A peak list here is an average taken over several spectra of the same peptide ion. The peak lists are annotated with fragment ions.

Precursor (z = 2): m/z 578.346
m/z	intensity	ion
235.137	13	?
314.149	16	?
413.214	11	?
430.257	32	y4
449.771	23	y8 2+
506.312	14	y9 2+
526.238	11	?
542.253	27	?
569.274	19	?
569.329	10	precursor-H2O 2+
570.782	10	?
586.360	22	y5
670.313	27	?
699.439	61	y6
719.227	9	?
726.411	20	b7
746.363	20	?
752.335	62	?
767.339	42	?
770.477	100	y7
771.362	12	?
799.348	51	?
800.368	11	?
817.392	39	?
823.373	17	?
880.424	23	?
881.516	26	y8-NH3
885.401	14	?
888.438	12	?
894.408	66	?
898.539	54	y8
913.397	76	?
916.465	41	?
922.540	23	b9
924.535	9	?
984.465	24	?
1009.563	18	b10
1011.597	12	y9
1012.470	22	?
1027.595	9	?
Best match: GSLQAIRPVSK (99%)
Theoretical neutral mass: 1154.6772 Da
Explained intensity: 38%
Order taken from the database: G1-S2, P8-V9

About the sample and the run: The biological material was derived from Zea mays. The fragments were produced by CID.